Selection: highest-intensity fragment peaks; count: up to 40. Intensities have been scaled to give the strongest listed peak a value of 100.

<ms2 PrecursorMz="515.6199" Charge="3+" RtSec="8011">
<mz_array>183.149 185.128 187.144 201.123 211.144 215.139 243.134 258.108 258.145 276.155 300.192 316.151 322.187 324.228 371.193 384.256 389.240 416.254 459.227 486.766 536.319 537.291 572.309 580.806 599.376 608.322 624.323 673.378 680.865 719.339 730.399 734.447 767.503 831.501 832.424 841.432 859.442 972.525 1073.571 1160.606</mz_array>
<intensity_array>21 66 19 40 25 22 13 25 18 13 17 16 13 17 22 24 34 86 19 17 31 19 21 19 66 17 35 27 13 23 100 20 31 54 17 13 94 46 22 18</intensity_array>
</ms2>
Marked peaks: b2 (185.13), internal-TL-CO (187.14), internal-TL (215.14), internal-LE (243.13), y2 (322.19), y8^2 (486.77), y4 (536.32), y9^2 (537.29), y10^2 (580.81), y11^2 (624.32), y5 (673.38), y12^2 (680.87), y6 (730.40), y7-H2O (841.43), y7 (859.44), y8 (972.53), y9 (1073.57), y10 (1160.61)
Interpretation: AILSSTLEGHTLFR
Match confidence: 99%
PTMs: none | Intensity explained: 48% | Bonds covered: 10 of 13 | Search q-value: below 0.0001 | From protein: IrrE N-terminal-like domain-containing protein (CT2253, Q8KAB3) | Species: Chlorobaculum tepidum | Stretches of unproven order: A1-I2, T11-L12, F13-R14
Probable co-eluting peptide: ISNM(ox)KELLPILEK, 3+, precursor 515.30. Ions: b2 (201.12), y2 (276.16), y3 (389.24), y5 (599.38), b6 (719.34), b7 (832.42)

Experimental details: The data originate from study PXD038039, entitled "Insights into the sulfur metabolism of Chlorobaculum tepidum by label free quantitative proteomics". The origin of the sample is Chlorobaculum tepidum TLS. Proteolysis was carried out with trypsin. Precursor fragmentation: HCD.